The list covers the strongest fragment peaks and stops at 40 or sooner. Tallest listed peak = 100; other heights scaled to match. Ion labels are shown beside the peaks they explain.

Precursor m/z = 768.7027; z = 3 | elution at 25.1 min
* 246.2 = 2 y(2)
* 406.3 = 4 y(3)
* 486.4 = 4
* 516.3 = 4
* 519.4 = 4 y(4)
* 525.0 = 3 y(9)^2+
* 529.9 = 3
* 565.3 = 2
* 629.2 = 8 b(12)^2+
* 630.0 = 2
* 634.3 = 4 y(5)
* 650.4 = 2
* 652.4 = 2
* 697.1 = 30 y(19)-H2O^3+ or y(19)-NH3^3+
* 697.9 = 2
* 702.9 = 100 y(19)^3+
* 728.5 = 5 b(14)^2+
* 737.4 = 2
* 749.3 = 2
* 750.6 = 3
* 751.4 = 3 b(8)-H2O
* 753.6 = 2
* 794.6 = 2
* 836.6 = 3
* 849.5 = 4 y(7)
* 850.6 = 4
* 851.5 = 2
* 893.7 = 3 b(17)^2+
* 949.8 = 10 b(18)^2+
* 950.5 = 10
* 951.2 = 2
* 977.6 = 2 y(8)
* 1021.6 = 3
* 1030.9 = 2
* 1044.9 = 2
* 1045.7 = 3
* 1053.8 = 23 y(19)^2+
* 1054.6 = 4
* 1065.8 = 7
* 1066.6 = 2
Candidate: VVPASAEDKMEVAQSQDIC(+57.02)AR
Confidence in the match: very strong, 99%
Elemental formula: C94H158N28O35S2 | Monoisotopic mass: 2303.0886 Da | Mass error: -1.0 ppm | Explained intensity: 73% | Neutral mass: 2303.086 Da

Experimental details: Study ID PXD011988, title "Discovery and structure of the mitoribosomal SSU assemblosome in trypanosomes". Organism of origin: Trypanosoma brucei brucei TREU927. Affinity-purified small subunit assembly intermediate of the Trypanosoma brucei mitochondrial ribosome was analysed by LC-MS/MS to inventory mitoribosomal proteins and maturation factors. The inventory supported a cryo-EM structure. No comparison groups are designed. Recorded for this sample: strain: TREU927; material: affinity-purified mitoribosomal small subunit assembly intermediate. The digest was prepared with trypsin. Instrument used: LTQ Orbitrap Elite. Fragment tolerance: 0.5 m/z.